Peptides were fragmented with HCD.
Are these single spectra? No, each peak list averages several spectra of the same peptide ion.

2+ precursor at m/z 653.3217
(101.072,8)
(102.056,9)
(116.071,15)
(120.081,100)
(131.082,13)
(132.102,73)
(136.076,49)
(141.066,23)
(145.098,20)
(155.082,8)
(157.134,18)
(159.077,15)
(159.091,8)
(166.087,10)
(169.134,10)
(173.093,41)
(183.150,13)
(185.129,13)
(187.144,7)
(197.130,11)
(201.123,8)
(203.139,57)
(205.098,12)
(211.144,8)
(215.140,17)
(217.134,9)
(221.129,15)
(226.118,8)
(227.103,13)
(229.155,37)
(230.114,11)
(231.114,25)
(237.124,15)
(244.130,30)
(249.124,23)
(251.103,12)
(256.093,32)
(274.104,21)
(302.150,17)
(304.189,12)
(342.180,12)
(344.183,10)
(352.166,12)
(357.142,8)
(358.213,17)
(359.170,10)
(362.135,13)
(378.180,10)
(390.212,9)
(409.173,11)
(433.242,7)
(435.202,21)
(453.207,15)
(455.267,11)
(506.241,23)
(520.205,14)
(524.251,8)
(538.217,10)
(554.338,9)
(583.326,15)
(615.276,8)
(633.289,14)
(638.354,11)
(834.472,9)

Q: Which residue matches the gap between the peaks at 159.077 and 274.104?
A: The step is 115.027; aspartate (D) has residue mass 115.027 and matches it.

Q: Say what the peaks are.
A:
132.102 → y1
203.139 → y2
304.189 → y3
159.077 → b2
274.104 → b3
538.217 → b5
185.129 → y2-H2O
433.242 → y4-H2O
141.066 → b2-H2O
256.093 → b3-H2O
520.205 → b5-H2O
633.289 → b6-H2O
131.082 → a2
352.166 → internal GFF
120.081 → imm. F
136.076 → imm. Y

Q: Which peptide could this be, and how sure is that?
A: GTDYTIGFFTAL - 99%

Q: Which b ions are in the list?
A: b2, b3 and b5.

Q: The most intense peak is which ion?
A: That peak, m/z 120.081, is imm. F: the immonium ion of phenylalanine.

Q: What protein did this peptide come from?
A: ATP-dependent 6-phosphofructokinase isozyme 1 (pfkA, P0A796), residues 133 to 144.